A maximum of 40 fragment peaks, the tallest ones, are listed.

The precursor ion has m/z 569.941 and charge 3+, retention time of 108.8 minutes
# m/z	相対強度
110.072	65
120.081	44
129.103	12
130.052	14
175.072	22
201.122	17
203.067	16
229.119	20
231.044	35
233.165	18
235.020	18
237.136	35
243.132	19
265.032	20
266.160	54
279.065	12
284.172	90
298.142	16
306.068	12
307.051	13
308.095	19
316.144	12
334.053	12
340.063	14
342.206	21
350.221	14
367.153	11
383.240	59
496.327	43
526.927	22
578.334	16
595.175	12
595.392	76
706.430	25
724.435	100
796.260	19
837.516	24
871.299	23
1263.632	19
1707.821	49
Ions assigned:
| m/z | ion |
|---|---|
| 284.172 | y2 +HK |
| 383.240 | y3 +V |
| 496.327 | y4 +I |
| 595.392 | y5 +V |
| 724.435 | y6 +E |
| 837.516 | y7 +I |
| 203.067 | b2 +DS |
| 871.299 | b5 +LC[Glutathione]F |
| 129.103 | y1-H2O |
| 266.160 | y2-H2O |
| 706.430 | y6-H2O |
| 298.142 | b3-H2O |
| 175.072 | a2 |
| 1707.821 | precursor |
| 201.122 | internal-SL |
| 229.119 | internal-EV |
| 237.136 | internal-VH |
| 243.132 | internal-IE |
| 342.206 | internal-IEV |
| 350.221 | internal-IVH |
| 110.072 | H immonium |
| 120.081 | F immonium |
Proposed sequence: DSLC[Glutathione]FIEVIVHK
Estimated probability: 85%
Modified residues: glutathionylation on C4 | Share of listed intensity explained: 74% | Bond coverage: 7 of 11 | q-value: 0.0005

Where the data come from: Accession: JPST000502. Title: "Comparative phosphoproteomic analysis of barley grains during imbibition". Embryos from imbibed half-grains were extracted in 8 M urea, digested with Lys-C and trypsin, and SDB-XC desalted. Phosphopeptides were enriched by HAMMOC titania tips and analysed by LC-MS/MS on a TripleTOF 5600. Recorded for this sample: organism: Hordeum vulgare; strain: Golden Promise; material: embryo; extract: phosphopeptide enrichment (HAMMOC, titania). Proteolytic enzyme: trypsin. Note that the instrument was TripleTOF 5600.